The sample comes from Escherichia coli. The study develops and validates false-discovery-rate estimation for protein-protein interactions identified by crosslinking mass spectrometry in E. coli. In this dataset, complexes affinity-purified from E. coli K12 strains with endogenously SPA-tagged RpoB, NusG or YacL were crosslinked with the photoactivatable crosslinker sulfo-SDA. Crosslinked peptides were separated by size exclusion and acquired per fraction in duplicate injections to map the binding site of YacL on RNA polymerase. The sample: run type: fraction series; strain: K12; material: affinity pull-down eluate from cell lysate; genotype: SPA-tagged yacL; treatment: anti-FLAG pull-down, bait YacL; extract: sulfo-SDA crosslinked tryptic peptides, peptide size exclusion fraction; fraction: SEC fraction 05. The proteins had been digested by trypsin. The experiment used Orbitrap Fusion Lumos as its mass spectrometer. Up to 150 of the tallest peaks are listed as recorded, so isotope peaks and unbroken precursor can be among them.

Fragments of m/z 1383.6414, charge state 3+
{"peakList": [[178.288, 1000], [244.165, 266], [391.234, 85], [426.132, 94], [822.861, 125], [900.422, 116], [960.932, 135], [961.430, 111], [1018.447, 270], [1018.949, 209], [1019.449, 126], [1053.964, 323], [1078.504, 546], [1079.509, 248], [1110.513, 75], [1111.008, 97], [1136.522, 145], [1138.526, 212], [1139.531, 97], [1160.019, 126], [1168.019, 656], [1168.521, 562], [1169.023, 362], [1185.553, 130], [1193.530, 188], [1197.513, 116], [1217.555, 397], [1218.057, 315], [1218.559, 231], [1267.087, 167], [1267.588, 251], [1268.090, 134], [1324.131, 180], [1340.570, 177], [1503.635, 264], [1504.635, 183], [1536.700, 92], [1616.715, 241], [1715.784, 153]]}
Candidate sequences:
1. TYLNGDHVTHPDFM[Oxidation]LYDALDVVLYM[Oxidation]DPMC[Carbamidomethyl]LDAFPK - 90%
Mods: oxidation on M14, oxidation on M25 and carbamidomethylation on C29
Mass error: +7.4 ppm
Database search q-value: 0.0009
Neutral mass: 4147.902 Da
Residues the ladder does not order: T1-V8, T9-H10, P11-M14, L15-Y16, P27-A32, P34-K35
Fragment annotation: 244.165 -> y2 | 391.234 -> y3 | 426.132 -> int. YM[Oxidation]D | 822.861 -> b14^2 | 900.422 -> b8 | 960.932 -> b16^2 | 961.430 -> b16^2 iso1 | 1018.447 -> b17^2 | 1018.949 -> b17^2 iso1 | 1019.449 -> b17^2 iso2 | 1053.964 -> b18^2 | 1078.504 -> y9 | 1079.509 -> y9 iso1 | 1110.513 -> b19^2 | 1111.008 -> b19^2 iso1 | 1138.526 -> b10 | 1139.531 -> b10 iso1 | 1168.019 -> b20^2 | 1168.521 -> b20^2 iso1 | 1169.023 -> b20^2 iso2 | 1193.530 -> y10 | 1217.555 -> b21^2 | 1218.057 -> b21^2 iso1 | 1218.559 -> b21^2 iso2 | 1267.087 -> b22^2 | 1267.588 -> b22^2 iso1 | 1268.090 -> b22^2 iso2 | 1340.570 -> y11 | 1503.635 -> y12 | 1504.635 -> y12 iso1 | 1616.715 -> y13 | 1715.784 -> y14